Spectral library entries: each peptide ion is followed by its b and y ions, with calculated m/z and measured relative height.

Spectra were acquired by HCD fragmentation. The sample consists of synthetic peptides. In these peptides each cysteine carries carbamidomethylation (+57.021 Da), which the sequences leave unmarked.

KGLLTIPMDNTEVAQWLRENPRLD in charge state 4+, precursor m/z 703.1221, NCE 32
(134.045 3.2) = y1
(299.208 4.9) = b3
(362.242 3.9) = b7^2
(412.292 10.4) = b4
(450.238 2.5) = y7^2
(500.283 6.2) = y4
(506.780 5.7) = y8^2
(513.340 19.1) = b5
(592.821 8.5) = b11^2
(599.820 15.1) = y9^2
(614.326 3.8) = y5
(626.424 88.9) = b6
(663.849 17.5) = y10^2
(699.368 70.9) = y11^2
(728.688 22.7) = y18^3
(748.902 100.0) = y12^2
(813.423 65.9) = y13^2
(854.517 9.0) = b8
(863.947 31.6) = y14^2
(920.969 16.5) = y15^2
(978.482 23.2) = y16^2
(1044.002 9.7) = y17^2
(1083.587 7.6) = b10
(1092.529 4.8) = y18^2

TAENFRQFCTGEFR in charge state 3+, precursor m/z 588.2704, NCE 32
(173.092 26.8) = b2
(175.119 6.7) = y1
(302.135 1.3) = b3
(305.153 1.6) = y5^2
(322.187 16.1) = y2
(508.251 9.1) = y4
(600.783 9.1) = y9^2
(609.299 16.9) = y5
(674.317 16.8) = y10^2
(719.347 1.7) = b6
(731.338 43.5) = y11^2
(769.330 10.1) = y6
(795.860 100.0) = y12^2
(831.378 25.0) = y13^2
(847.406 1.7) = b7
(916.398 5.3) = y7
(1044.457 2.3) = y8

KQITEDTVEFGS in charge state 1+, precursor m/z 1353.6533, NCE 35
(257.161 36.0) = b2
(310.140 4.3) = y3
(370.245 76.2) = b3
(439.182 3.2) = y4
(471.293 39.5) = b4
(600.335 65.7) = b5
(715.362 100.0) = b6
(816.410 54.6) = b7
(915.478 79.2) = b8
(1044.521 63.2) = b9
(1191.589 30.3) = b10
(1248.611 9.5) = b11